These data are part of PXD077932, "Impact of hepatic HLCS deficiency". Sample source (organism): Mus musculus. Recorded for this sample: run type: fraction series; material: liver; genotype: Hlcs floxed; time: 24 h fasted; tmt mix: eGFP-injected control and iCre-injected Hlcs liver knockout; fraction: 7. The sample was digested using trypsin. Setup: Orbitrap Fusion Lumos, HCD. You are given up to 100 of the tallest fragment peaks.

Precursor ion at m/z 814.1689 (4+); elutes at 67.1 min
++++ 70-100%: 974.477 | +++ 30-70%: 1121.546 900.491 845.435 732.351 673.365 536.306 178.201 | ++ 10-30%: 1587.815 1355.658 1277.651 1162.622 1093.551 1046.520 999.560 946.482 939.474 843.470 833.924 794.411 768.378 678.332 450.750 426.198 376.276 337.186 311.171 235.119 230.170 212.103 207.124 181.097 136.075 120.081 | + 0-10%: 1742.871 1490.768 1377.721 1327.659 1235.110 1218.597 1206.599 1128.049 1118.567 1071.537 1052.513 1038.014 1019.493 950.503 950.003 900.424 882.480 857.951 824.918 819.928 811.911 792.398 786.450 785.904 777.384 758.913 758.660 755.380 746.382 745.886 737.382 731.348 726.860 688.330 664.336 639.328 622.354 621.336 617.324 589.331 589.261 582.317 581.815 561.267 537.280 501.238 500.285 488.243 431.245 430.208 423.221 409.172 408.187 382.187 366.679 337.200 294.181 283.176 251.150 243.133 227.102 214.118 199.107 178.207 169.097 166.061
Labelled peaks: 376.276 [y1], 536.306 [y2], 673.365 [y3], 337.186 [y3++], 786.450 [y4], 843.470 [y5], 900.491 [y6], 450.750 [y6++], 999.560 [y7], 500.285 [y7++], 1162.622 [y8], 581.815 [y8++], 1277.651 [y9], 639.328 [y9++], 1490.768 [y11], 745.886 [y11++], 1587.815 [y12], 794.411 [y12++], 950.003 [y15++], 431.245 [b2], 617.324 [b3], 732.351 [b4], 845.435 [b5], 974.477 [b6], 1121.546 [b7], 1218.597 [b8], 1355.658 [b9], 678.332 [b9++], 726.860 [b10++], 777.384 [b11++], 833.924 [b12++], 939.474 [b14++], 1046.520 [b16++], 1128.049 [b17++], 785.904 [y12-NH3++], 768.378 [b11-H2O++], 824.918 [b12-H2O++], 1038.014 [b16-NH3++], 589.331 [a3], 946.482 [a6], 1093.551 [a7], 1327.659 [a9], 181.097 [PT-H2O internal], 199.107 [PT internal], 207.124 [PH-CO internal], 212.103 [PN internal], 214.118 [NV internal], 235.119 [PH internal], 243.133 [LE internal], 251.150 [LH internal], 311.171 [PNV internal], 382.187 [FPH internal], 426.198 [PNVD internal], 589.261 [PNVDY internal], 622.354 [PTLPNV internal], 688.330 [PNVDYV internal], 120.081 [Imm-F], 136.075 [Imm-Y], 230.170 [cleaved tag], 582.317 [y8++ isotope], 746.382 [y11++ isotope], 950.503 [y15++ isotope]
Putative IDs:
1. (+229.16)-SNWDLEFPHPTLPNVDYVGGLHC(+57.02)K(+229.16), secure
Molecular formula: C143[13C]8H223N35[15N]2O41S
Matched intensity: 85%
Neutral mass: 3252.646 Da